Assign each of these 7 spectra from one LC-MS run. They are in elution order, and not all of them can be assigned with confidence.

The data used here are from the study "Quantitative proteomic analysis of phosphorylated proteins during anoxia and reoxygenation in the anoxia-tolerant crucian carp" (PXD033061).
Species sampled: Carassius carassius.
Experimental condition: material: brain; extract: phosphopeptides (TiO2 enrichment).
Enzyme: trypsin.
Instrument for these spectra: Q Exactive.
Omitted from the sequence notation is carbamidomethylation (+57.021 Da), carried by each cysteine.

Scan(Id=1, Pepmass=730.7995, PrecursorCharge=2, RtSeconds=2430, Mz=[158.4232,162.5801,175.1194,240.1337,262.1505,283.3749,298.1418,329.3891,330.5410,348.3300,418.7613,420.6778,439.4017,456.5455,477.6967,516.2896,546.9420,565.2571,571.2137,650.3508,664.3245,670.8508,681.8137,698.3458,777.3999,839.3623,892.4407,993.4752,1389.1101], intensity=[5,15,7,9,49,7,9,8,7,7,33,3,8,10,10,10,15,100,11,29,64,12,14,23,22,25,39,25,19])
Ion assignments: 175.1194 (y1 +R) | 262.1505 (y2 +S) | 565.2571 (y5 +TSD) | 664.3245 (y6 +V) | 777.3999 (y7 +L) | 892.4407 (y8 +D) | 993.4752 (y9 +T) | 681.8137 (precursor-H3PO4(2+))
First choice: ANS(ph)DTDLVTSDSR (98%)

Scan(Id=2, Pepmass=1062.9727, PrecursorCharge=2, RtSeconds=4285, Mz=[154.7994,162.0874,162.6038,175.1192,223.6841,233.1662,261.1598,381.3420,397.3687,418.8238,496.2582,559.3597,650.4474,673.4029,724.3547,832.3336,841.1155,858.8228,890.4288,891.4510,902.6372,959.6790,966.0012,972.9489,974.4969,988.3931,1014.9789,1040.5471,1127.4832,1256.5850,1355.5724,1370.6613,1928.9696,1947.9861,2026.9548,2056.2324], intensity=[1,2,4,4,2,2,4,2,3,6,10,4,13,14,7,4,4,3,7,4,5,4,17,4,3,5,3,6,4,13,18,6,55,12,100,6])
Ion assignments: 175.1192 (y1 +R) | 496.2582 (y4 +PSH) | 724.3547 (y6 +PM) | 261.1598 (b2 +FI) | 559.3597 (b5 +LGK) | 673.4029 (b6 +N) | 890.4288 (y8-H3PO4) | 233.1662 (a2)
First choice: FILGKNPS(ph)EAPS(ph)PMPSHR (90%)

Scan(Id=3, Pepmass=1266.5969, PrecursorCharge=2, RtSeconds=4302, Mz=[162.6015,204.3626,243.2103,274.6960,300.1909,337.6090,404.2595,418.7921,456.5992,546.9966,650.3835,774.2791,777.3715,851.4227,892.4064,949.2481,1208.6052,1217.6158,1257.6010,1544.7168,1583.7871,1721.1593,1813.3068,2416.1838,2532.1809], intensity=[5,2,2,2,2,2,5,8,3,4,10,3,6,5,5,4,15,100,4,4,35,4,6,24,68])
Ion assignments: 404.2595 (y3 +TKR) | 777.3715 (y6 +EED) | 892.4064 (y7 +D) | 851.4227 (b8) | 1583.7871 (y14-H3PO4) | 1217.6158 (precursor-H3PO4(2+)) | 1257.6010 (precursor-H2O(2+)) | 2532.1809 (precursor)
First choice: TTGTTFNKPALLLS(ph)DDEEDTKR (60%); else none of these (40%)

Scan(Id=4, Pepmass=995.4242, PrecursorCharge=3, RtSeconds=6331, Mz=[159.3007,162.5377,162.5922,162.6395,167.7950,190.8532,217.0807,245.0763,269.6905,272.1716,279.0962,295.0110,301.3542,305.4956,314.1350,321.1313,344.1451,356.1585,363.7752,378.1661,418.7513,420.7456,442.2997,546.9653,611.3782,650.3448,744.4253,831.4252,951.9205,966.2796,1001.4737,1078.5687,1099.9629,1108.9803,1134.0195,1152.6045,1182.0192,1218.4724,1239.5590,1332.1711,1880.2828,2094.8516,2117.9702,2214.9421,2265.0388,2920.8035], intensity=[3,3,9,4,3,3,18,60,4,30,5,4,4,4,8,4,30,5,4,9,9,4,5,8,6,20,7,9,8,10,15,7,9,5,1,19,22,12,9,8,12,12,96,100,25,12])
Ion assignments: 272.1716 (y2 +PR) | 951.9205 (y17(2+)) | 1182.0192 (y21(2+)) | 245.0763 (b2 +DE) | 344.1451 (b3 +V) | 831.4252 (y7-H3PO4) | 2117.9702 (y20-H3PO4) | 1099.9629 (y20-NH3(2+)) | 2265.0388 (y21-H3PO4) | 217.0807 (a2) | 279.0962 (YD internal) | 314.1350 (PTD internal) | 378.1661 (VYD internal)
First choice: DEVYDFPTDVQGESALSDSPHQQS(ph)PR (85%); else none of these (15%)

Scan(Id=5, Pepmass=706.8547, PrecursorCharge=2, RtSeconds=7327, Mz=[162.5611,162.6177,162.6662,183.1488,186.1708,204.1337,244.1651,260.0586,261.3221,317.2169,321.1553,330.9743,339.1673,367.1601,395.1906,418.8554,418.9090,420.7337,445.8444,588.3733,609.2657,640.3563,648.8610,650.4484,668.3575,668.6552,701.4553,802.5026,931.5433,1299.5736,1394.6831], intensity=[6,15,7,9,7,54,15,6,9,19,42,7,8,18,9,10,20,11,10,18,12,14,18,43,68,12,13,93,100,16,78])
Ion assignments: 204.1337 (y2 +GK) | 317.2169 (y3 +I) | 588.3733 (y6 +SAL) | 701.4553 (y7 +L) | 802.5026 (y8 +T) | 931.5433 (y9 +E)
First choice: QS(ph)SVETLSALIGK (55%); else QSS(ph)VETLSALIGK (45%)
Too few site-determining ions to place the modification firmly.

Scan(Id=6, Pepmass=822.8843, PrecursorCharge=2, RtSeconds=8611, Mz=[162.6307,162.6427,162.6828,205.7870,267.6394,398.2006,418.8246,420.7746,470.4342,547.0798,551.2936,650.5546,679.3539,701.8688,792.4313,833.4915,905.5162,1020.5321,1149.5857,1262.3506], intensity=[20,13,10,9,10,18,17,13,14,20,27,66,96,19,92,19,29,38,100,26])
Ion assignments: 551.2936 (y5) | 679.3539 (y6 +Q) | 792.4313 (y7 +L) | 905.5162 (y8 +L) | 1020.5321 (y9 +D) | 1149.5857 (y10 +E) | 701.8688 (y13-H3PO4(2+)) | 398.2006 (b5-H3PO4)
First choice: GSLS(ph)AEDLLQTAGFR (95%); else GS(ph)LSAEDLLQTAGFR (5%)
Too few site-determining ions to place the modification firmly.

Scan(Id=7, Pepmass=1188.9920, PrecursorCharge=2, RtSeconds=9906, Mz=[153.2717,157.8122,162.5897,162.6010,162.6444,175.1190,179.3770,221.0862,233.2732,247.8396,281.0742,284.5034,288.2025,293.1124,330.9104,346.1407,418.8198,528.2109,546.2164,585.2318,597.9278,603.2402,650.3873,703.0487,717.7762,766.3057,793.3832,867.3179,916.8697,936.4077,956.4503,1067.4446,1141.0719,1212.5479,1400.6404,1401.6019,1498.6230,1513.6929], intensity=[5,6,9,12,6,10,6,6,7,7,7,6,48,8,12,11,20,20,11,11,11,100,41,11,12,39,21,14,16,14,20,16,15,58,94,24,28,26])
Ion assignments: 175.1190 (y1 +R) | 288.2025 (y2 +L) | 1498.6230 (y13) | 346.1407 (b3 +(pyro)-QAY) | 546.2164 (b5 +EA) | 603.2402 (b6 +G) | 766.3057 (b7 +Y) | 936.4077 (b9 +LG) | 1067.4446 (b10 +M) | 793.3832 (y7-H3PO4) | 956.4503 (y8-H3PO4) | 1212.5479 (y11-H3PO4) | 1400.6404 (y13-H3PO4) | 1513.6929 (y14-H3PO4) | 528.2109 (b5-H2O) | 585.2318 (b6-H2O) | 293.1124 (YE internal)
First choice: (pyro)-QAYEAGYLGMGAQYGS(ph)YTDLR (60%); else (pyro)-QAYEAGYLGMGAQYGSYT(ph)DLR (40%)
Too few site-determining ions to place the modification firmly.